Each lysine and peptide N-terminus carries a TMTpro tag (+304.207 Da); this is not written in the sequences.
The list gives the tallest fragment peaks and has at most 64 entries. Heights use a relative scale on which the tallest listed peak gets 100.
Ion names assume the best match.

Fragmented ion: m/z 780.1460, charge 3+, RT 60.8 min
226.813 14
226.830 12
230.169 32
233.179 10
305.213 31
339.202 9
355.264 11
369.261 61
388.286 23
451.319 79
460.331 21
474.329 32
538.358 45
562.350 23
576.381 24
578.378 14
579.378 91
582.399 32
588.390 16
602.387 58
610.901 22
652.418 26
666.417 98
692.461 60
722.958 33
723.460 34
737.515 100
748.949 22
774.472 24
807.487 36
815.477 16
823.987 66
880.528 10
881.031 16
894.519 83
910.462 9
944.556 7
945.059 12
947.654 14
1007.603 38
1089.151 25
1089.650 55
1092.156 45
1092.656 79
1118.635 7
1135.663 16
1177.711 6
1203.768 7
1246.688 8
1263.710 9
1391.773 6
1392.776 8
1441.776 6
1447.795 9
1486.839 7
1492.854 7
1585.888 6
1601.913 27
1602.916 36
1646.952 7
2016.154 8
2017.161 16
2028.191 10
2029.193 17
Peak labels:
y1 +K 451.319
y2 +Q 579.378
y3 +I 692.461
y4 +D 807.487
y5 +S 894.519
y6 +L 1007.603
y7 +Q 1135.663
y8 +Q 1263.710
y9 +Q 1391.773
y11 +PI 1601.913
b1 +K 737.515
b1(2+) 369.261
b3 +PI 947.654
b3(2+) 474.329
b4(2+) +Q 538.358
b5 +Q 1203.768
b5(2+) 602.387
b6(2+) +Q 666.417
b7(2+) +L 722.958
b9(2+) +SD 823.987
b10(2+) +I 880.528
b11(2+) +Q 944.556
y2-NH3 562.350
y7-NH3 1118.635
y8-NH3 1246.688
y10-H2O 1486.839
b9-NH3(2+) 815.477
prec-NH3(3+) 774.472
PIQ internal 339.202
cleaved tag 305.213
b7(2+)+i 723.460
b10(2+)+i 881.031
b11(2+)+i 945.059
y9+i 1392.776
y11+i 1602.916
Rank 1: KPIQQQLSDIQK
Probability: 99%
Next best: none in contention
Formula: C86[13C]21H183N21[15N]6O29
Mass error: -1.7 ppm
Protein's organism: Bdellovibrio bacteriovorus
Measured neutral mass: 2337.416 Da
Order not fixed by the main ion series: P2-I3

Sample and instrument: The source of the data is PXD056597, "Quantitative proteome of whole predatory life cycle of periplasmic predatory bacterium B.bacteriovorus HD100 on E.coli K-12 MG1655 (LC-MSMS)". Sampled organism(s): Bdellovibrio bacteriovorus HD100. Recorded for this sample: strain: HD100 and K-12 MG1655; material: cell pellet; genotype: wild type; medium: Ca/HEPES buffer. The proteins were cleaved with trypsin. Acquisition instrument: Orbitrap Fusion Lumos.